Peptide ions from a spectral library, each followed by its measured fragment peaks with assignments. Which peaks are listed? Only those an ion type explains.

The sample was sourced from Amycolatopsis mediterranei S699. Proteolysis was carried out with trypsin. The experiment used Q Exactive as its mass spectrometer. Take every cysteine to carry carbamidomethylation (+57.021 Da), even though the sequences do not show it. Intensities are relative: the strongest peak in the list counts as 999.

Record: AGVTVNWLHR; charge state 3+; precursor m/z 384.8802
<peaks>
86.096=372 = immonium L/I
101.071=111 = a2+
110.071=106 = immonium H
129.066=111 = b2+
173.128=999 = internal VT-CO
175.118=356 = y1+
183.112=99 = internal VT-H2O
201.123=121 = internal VT
312.177=410 = y2+
425.259=343 = y3+
611.334=316 = y4+
725.383=807 = y5+
</peaks>
Probability correct: 99%

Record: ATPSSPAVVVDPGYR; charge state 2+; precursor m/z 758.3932
<peaks>
145.097=44 = a2+
157.097=39 = internal PS-CO
167.081=50 = internal PS-H2O
173.092=50 = b2+
175.119=39 = y1+
185.093=43 = internal PS
254.113=351 = internal PSS-H2O
268.165=42 = internal PAV
272.123=140 = internal PSS
426.196=120 = b5-H2O+
492.255=999 = y4+
536.791=43 = y10++
539.281=56 = internal PSSPAV
607.280=49 = y5+
672.349=131 = y13++
706.354=162 = y6+
805.420=206 = y7+
904.475=146 = y8+
1072.577=541 = y10+
1159.591=68 = y11+
1246.642=51 = y12+
1343.683=61 = y13+
</peaks>
Probability correct: 99%

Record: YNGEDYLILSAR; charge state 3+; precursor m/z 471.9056
<peaks>
136.075=410 = immonium Y
158.092=76 = y1-NH3+
159.076=34 = internal SA
175.119=192 = y1+
183.113=17 = internal LS-H2O
199.180=115 = internal LI-CO
201.123=17 = internal LS
223.640=25 = y4++
227.176=34 = internal LI
229.129=19 = y2-NH3+
246.154=52 = y2+
251.102=19 = internal DY-CO
271.178=18 = y5-H2O++
278.113=87 = b2+
279.096=26 = internal DY
302.099=53 = internal GED
316.161=86 = y3-NH3+
333.187=481 = y3+
335.130=18 = b3+
392.183=22 = internal DYL
416.142=29 = internal NGED
428.260=19 = y4-H2O+
429.248=27 = y4-NH3+
446.271=999 = y4+
447.150=32 = b4-NH3+
464.180=20 = b4+
559.354=645 = y5+
561.194=33 = b5-H2O+
562.174=117 = b5-NH3+
579.203=105 = b5+
672.435=58 = y6+
725.241=83 = b6-NH3+
742.263=34 = b6+
838.322=19 = b7-NH3+
</peaks>
Probability correct: 99%

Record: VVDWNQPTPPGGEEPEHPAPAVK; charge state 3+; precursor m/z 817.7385
<peaks>
171.113=35 = internal AV
171.149=87 = a2+
181.097=37 = internal PT-H2O
199.107=23 = internal PT
199.144=46 = b2+
243.108=58 = internal NQ
246.181=19 = y2+
268.165=19 = internal PAV
274.118=62 = internal DW-CO
301.130=32 = internal WN
302.112=80 = internal DW
314.170=104 = b3+
401.183=23 = internal VDW
414.270=143 = y4+
416.157=57 = internal DWN
429.187=28 = internal WNQ
438.201=19 = internal PPGGE
472.254=52 = a4+
485.310=11 = y5+
500.251=39 = b4+
515.225=27 = internal VDWN
544.213=37 = internal DWNQ
567.240=39 = internal PPGGEE
582.361=116 = y6+
614.294=40 = b5+
707.851=76 = y14++
719.420=22 = y7+
725.322=42 = b6-NH3+
742.351=56 = b6+
747.365=38 = y15-H2O++
747.871=44 = y15-NH3++
756.377=999 = y15++
806.899=44 = y16++
855.426=82 = y17++
910.454=29 = y18-H2O++
910.945=68 = y18-NH3++
945.513=77 = y9+
1074.561=11 = y10+
1317.642=26 = y13+
1414.690=82 = y14+
1511.754=58 = y15+
1709.846=17 = y17+
</peaks>
Probability correct: 99%

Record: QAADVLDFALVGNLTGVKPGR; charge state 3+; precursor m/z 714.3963
<peaks>
155.081=258 = internal PG
172.108=246 = a2+
175.119=73 = y1+
182.093=77 = b2-H2O+
187.071=58 = internal AD
200.103=288 = b2+
254.113=68 = b3-NH3+
263.102=76 = internal DF
271.140=93 = b3+
329.193=699 = y3+
334.139=322 = internal DFA
368.157=97 = b4-H2O+
369.140=602 = b4-NH3+
386.166=92 = b4+
447.222=236 = internal LDFA
457.286=211 = y4+
467.229=68 = b5-H2O+
468.208=298 = b5-NH3+
499.792=88 = y10++
613.374=340 = y6+
695.328=178 = b7-H2O+
843.392=90 = b8-NH3+
913.446=195 = b9-H2O+
941.547=101 = y9+
942.549=103 = y9+ isotope
998.574=796 = y10+
999.577=999 = y10+ isotope
1097.629=261 = y11+
</peaks>
Probability correct: 99%

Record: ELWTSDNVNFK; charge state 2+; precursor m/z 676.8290
<peaks>
120.081=52 = immonium F
129.102=49 = y1-H2O+
130.086=40 = y1-NH3+
147.113=80 = y1+
159.091=999 = immonium W
215.139=478 = a2+
225.123=57 = b2-H2O+
243.134=101 = b2+
294.181=98 = y2+
391.195=51 = y3-NH3+
408.224=207 = y3+
411.204=66 = b3-H2O+
429.211=34 = b3+
507.291=45 = y4+
512.252=34 = b4-H2O+
547.250=39 = y9-NH3++
621.334=106 = y5+
736.359=104 = y6+
805.383=32 = y7-H2O+
823.394=340 = y7+
906.425=35 = y8-H2O+
924.442=446 = y8+
1110.519=145 = y9+
</peaks>
Probability correct: 99%